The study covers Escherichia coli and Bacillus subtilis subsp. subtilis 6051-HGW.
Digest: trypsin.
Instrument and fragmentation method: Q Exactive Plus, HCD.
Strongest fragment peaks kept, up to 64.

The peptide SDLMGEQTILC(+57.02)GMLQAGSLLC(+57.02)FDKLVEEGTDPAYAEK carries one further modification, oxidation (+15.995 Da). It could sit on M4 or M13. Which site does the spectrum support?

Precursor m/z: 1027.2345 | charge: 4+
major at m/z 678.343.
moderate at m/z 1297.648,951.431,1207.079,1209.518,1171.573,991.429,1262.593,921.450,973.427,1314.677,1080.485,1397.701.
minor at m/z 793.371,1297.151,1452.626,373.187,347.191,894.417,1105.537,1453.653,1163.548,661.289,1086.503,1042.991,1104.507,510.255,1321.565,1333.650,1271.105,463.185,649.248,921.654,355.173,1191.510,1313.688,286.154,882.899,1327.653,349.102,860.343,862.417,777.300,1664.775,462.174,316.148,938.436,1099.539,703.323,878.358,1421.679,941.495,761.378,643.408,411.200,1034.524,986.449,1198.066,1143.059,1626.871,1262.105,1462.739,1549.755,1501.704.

Ion(s) b9 at 991.429, b10 at 1104.507 and b12 at 1321.565: match for M4, no match for M13. Modified at M4: SDLM(+15.99)GEQTILC(+57.02)GMLQAGSLLC(+57.02)FDKLVEEGTDPAYAEK.

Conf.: 99%
Explained peaks: 316.148 is b3; 347.191 is y3; 373.187 is internal MLQ; 463.185 is b4; 510.255 is y4; 649.248 is b6; 678.343 is y6; 777.300 is b7; 793.371 is y7; 860.343 is b8-H2O; 878.358 is b8; 894.417 is y8; 951.431 is y9; 973.427 is b9-H2O; 986.449 is y17(2+); 991.429 is b9; 1042.991 is y18(2+); 1080.485 is y10; 1086.503 is b10-H2O; 1099.539 is y19(2+); 1104.507 is b10; 1143.059 is y20(2+); 1171.573 is y21(2+); 1191.510 is y11-H2O; 1198.066 is y22-H2O(2+); 1207.079 is y22(2+); 1209.518 is y11; 1262.105 is y23-H2O(2+); 1262.593 is y23-NH3(2+); 1271.105 is y23(2+); 1321.565 is b12; 1327.653 is y24(2+); 1421.679 is y13; 1452.626 is b13; 1501.704 is y27(2+); 1549.755 is y14; 1664.775 is y15